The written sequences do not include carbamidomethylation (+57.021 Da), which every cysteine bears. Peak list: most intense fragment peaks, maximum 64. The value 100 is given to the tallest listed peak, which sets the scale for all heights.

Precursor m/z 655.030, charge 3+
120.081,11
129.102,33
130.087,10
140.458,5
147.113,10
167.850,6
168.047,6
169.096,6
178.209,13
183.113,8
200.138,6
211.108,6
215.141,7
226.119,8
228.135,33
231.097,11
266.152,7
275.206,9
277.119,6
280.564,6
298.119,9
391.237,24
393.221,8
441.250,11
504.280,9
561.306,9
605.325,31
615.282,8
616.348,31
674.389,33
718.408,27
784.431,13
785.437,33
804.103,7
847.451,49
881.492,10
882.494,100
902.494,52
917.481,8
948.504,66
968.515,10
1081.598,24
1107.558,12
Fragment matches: 129.102: y1-H2O, 130.087: y1-NH3, 147.113: y1, 275.206: y2, 504.280: y4, 561.306: b5, 605.325: y5, 674.389: b6, 718.408: y6, 847.451: y7, 902.494: b8, 948.504: y8
Peptide: KPATYLLDITELTNDKK
Match confidence: high, 99%
Mods: none
Elemental formula: C88H147N21O29
Matched intensity: 43%
Bond coverage: 10 of 16
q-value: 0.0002
Protein match: Sortilin-related receptor (LOC113495973, A0A7E5VR08)
Position in protein: 2098-2114
Neutral mass: 1962.068 Da
Order not fixed by the main ion series: K1-Y5, L7-D8, N14-D15

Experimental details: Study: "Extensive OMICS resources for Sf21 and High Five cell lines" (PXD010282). The study's record names Spodoptera frugiperda and Trichoplusia ni. Recorded for this sample: strain: High Five; material: cells; extract: tryptic peptides, high pH reversed-phase prefractionated; method: MaxQuant Andromeda peak list, HCD FTMS. The protease used was trypsin. Peaks come from MaxQuant's processed lists, in which most multiply charged fragments are given as 1+.